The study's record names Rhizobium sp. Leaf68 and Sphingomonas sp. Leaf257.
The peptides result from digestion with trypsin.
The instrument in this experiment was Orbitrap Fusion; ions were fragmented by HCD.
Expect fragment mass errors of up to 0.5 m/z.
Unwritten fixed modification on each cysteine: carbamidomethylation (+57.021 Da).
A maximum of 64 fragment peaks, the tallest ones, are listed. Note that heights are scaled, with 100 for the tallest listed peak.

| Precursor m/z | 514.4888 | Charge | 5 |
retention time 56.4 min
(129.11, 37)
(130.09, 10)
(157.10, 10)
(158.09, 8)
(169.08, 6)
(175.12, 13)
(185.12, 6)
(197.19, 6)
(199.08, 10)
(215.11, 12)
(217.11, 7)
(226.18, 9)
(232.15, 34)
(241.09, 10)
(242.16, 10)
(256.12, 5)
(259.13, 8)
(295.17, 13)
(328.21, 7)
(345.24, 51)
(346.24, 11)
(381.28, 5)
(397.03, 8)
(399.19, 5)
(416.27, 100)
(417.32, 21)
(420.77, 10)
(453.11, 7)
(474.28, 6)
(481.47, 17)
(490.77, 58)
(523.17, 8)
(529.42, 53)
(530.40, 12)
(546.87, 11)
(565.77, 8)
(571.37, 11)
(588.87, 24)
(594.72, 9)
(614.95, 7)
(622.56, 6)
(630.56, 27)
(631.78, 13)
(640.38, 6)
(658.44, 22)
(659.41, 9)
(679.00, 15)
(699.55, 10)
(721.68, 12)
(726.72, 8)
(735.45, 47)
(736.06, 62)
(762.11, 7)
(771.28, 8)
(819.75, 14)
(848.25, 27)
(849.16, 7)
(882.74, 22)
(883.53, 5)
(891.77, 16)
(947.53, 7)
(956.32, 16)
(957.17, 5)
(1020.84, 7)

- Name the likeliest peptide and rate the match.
  IKDTLKPGTPHAPLPAGSEELALGR (prob. 0.98)

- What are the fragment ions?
  175.12 → y1
232.15 → y2
345.24 → y3
416.27 → y4
529.42 → y5
658.44 → y6
571.37 → b5
699.55 → b6
630.56 → b12++
420.77 → b12+++
679.00 → b13++
735.45 → b14++
490.77 → b14+++
523.17 → b15+++
819.75 → b16++
546.87 → b16+++
848.25 → b17++
891.77 → b18++
956.32 → b19++
1020.84 → b20++
157.10 → y1-H2O
215.11 → y2-NH3
328.21 → y3-NH3
640.38 → y6-H2O
882.74 → b18-H2O++
594.72 → b18+++ or b11++
417.32 → y4 isotope
530.40 → y5 isotope
659.41 → y6 isotope

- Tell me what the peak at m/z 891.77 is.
  m/z 891.77 is b18++: the first 18 residues (IKDTLKPGTPHAPLPAGS), charge 2+.

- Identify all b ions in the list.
  b5, b6, b12, b13, b14, b15, b16, b17, b18, b19 and b20.